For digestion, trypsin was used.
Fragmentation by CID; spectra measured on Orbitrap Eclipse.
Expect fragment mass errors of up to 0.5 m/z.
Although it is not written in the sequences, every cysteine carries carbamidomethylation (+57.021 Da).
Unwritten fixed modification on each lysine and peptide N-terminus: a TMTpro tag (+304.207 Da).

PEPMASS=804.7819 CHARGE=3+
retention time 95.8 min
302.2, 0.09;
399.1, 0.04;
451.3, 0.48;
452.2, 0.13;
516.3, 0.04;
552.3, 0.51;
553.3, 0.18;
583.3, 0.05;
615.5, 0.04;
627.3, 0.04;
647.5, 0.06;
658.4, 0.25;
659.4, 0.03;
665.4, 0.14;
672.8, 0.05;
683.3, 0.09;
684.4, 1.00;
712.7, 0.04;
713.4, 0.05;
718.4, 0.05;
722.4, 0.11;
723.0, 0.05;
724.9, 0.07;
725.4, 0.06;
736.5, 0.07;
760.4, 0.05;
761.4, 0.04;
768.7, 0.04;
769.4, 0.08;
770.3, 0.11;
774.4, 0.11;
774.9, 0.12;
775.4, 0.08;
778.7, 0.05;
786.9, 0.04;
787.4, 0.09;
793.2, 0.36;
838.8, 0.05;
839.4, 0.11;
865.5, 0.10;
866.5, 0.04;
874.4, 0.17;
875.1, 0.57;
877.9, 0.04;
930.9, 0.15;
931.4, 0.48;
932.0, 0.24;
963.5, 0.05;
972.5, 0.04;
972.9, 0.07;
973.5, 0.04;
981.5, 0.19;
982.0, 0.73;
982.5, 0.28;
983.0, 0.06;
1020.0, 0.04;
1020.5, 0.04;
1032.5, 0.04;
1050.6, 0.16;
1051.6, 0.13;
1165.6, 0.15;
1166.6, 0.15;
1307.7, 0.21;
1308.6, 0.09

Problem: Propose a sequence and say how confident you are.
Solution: VAM[Oxidation]FPAIDPADVEALTK
Assignment confidence: 0.99
Could also be: nothing close

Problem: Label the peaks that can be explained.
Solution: b16(2+) = 982.0 | y2 = 552.3 | b15(2+) = 931.4 | y1 = 451.3 | b10-18(2+) = 658.4 | y2 iso1 = 553.3 | b14(2+) = 874.4 | b7 = 1050.6 | b8 = 1165.6 | y3 = 665.4 | b7 iso1 = 1051.6 | y1 iso1 = 452.2 | b12(2+) = 774.9 | b13(2+) = 839.4 | y5 = 865.5 | b4 = 769.4 | b11(2+) = 724.9 | y4 = 736.5 | y3-18 = 647.5 | y10-18(2+) = 672.8 | y4-18 = 718.4 | b8(2+) = 583.3 | y9-18(2+) = 615.5 | b16-18(2+) = 972.5

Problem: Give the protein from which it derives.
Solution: Phosphoserine aminotransferase (serC, A0A291QAX7), residues 347 to 363.

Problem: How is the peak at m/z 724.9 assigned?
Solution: m/z 724.9 is assigned as b11(2+), that is, the first 11 residues (VAMFPAIDPAD), charge 2+.